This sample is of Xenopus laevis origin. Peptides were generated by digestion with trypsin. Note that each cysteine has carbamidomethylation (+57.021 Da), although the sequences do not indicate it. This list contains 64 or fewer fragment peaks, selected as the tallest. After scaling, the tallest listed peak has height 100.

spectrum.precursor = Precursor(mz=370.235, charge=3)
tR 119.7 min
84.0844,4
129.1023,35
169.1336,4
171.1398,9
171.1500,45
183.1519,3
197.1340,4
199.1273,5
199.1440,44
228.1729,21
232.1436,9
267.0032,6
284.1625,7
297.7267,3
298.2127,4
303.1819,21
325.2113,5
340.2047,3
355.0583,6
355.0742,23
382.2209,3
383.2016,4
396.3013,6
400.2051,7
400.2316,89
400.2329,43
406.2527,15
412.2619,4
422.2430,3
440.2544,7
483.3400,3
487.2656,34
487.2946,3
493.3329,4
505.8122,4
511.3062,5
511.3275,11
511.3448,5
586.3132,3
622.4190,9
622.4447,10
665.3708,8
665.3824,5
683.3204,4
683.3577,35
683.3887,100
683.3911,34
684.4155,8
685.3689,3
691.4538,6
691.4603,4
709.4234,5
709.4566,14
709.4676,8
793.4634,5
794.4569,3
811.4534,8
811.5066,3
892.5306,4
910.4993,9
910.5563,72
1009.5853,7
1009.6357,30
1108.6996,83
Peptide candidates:
1. VVVKPVSPAGR, secure, 99%
Calculated monoisotopic mass: 1107.6764 Da; Cleavages seen: 9 of 10; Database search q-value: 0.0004; Residues the ladder does not order: G10-R11
Interpreted peaks: 171.1500 (a2+), 199.1440 (b2+), 228.1729 (internal VK), 232.1436 (y2+), 284.1625 (internal PVS), 298.2127 (b3+), 303.1819 (y3+), 382.2209 (y4-H2O+), 383.2016 (y4-NH3+), 400.2316 (y4+), 406.2527 (y8++), 412.2619 (internal KPVS), 487.2656 (y5+), 586.3132 (y6+), 622.4190 (b6+), 665.3708 (y7-H2O+), 683.3887 (y7+), 691.4538 (b7-H2O+), 709.4566 (b7+), 793.4634 (y8-H2O+), 794.4569 (y8-NH3+), 811.4534 (y8+), 892.5306 (y9-H2O+), 910.5563 (y9+), 1009.6357 (y10+), 1108.6996 (precursor+)